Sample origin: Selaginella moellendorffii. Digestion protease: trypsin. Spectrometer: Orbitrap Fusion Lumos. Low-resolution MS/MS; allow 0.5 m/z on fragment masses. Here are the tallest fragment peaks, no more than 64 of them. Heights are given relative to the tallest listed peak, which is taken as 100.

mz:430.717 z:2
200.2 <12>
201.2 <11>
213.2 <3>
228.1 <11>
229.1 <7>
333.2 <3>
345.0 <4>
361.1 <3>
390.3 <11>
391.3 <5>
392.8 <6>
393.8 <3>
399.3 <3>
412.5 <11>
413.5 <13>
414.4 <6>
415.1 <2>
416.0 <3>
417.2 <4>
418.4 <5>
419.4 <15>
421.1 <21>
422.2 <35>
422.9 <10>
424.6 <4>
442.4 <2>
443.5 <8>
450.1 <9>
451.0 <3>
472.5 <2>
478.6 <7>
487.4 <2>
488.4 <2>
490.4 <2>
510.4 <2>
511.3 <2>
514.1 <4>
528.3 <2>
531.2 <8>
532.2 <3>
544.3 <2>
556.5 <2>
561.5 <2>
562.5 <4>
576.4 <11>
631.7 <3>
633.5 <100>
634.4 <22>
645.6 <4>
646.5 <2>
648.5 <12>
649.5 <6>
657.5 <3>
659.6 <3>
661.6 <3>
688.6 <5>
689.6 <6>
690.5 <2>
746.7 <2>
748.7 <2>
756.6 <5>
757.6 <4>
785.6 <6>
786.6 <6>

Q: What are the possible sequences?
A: NLGNEWK
Assignment confidence: 95%

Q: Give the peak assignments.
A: a2 (200.2), b2 (228.1), y2 (333.2), b4 (399.3), prec-H2O++ (422.2), b5-H2O (510.4), b5 (528.3), y4 (576.4), y5 (633.5), y5 13C (634.4)